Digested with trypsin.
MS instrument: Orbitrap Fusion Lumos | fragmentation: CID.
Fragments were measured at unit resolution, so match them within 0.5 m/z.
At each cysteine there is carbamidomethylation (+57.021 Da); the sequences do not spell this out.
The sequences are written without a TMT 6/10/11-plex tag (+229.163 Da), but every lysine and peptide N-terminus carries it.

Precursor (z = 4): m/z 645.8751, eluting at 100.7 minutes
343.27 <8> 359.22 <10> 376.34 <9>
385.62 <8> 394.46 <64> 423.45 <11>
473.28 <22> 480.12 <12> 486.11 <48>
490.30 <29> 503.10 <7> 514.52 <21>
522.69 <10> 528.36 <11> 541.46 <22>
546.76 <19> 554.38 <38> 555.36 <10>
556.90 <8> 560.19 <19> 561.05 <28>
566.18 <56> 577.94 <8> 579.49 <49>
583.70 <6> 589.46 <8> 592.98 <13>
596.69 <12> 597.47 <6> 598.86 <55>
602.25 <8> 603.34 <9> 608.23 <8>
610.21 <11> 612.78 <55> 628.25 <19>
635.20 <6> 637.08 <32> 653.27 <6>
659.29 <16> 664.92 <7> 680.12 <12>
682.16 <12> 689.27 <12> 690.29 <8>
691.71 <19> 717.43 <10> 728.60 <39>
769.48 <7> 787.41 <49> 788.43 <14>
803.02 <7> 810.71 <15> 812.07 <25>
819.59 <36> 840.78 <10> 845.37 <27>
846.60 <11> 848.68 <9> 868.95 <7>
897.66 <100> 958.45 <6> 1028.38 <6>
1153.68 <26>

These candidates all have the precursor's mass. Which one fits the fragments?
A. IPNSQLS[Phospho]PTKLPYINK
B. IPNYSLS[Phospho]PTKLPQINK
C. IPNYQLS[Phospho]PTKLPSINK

The peptide is IPNYQLS[Phospho]PTKLPSINK (C). Matched fragment ions of the b and y series: 7 for A, 8 for B and 20 for C.

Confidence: confident
Identified fragments:
b(1) 343.27
y(1)-NH3 or b(4)^2 359.22
y(1) 376.34
y(5)^2 394.46
y(2)-NH3 473.28
y(9)^3 486.11
y(2) 490.30
b(3) 554.38
b(3) 13C 555.36
y(11)^3 579.49
y(12)-H3PO4^3 589.46
y(3) 603.34
b(9)-H2O^2 653.27
y(8)^2 680.12
b(4) 717.43
y(9)^2 728.60
y(5)-H2O 769.48
y(5) 787.41
y(5) 13C 788.43
y(10)-H2O^2 803.02
y(10)^2 812.07
y(11)-H3PO4^2 819.59
b(10)^2 840.78
b(5) 845.37
b(11)-H3PO4^2 848.68
y(11)^2 868.95
b(11)^2 897.66
b(6) 958.45